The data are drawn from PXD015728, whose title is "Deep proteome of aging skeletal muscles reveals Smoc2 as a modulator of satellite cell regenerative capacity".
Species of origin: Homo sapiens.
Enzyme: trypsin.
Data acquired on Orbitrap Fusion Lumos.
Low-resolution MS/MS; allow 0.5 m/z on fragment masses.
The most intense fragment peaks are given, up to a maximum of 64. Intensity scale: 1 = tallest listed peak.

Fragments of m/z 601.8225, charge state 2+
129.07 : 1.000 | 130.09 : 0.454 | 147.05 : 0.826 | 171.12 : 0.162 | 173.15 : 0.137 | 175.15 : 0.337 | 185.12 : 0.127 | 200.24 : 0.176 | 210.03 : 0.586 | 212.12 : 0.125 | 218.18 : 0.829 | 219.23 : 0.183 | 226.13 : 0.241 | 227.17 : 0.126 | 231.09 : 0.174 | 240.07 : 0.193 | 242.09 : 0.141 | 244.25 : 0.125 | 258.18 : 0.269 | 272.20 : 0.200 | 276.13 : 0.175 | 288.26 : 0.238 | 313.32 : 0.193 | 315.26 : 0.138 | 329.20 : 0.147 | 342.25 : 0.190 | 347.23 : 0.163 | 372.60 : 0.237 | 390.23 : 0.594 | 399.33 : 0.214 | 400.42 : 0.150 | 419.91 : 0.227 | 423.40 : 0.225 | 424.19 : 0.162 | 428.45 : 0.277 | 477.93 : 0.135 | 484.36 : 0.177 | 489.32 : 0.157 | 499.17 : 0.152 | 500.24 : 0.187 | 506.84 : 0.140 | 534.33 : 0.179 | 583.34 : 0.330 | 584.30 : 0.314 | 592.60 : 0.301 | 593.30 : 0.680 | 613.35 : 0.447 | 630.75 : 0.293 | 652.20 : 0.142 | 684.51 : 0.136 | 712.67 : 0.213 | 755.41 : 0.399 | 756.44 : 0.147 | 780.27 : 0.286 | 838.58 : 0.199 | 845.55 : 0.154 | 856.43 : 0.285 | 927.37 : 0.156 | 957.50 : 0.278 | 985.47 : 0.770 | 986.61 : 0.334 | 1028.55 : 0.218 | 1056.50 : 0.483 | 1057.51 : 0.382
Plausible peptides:
#1 IRDIDAATEAK (confidence 0.85)
#2 EANIKQATAEK (confidence 0.10)
Mods: none | Monoisotopic mass: 1201.6303 Da | Neutral mass: 1201.630 Da | Residues the ladder does not order: I1-D5
Assignments (best match): 147.05 [y1]; 218.18 [y2]; 347.23 [y3]; 613.35 [b5]; 755.41 [b7]; 856.43 [b8]; 985.47 [b9]; 1056.50 [b10]; 129.07 [y1-H2O]; 329.20 [y3-H2O]; 242.09 [a2]; 957.50 [a9]; 1028.55 [a10]; 592.60 [precursor-H2O++]; 756.44 [b7 iso1]; 986.61 [b9 iso1]; 1057.51 [b10 iso1]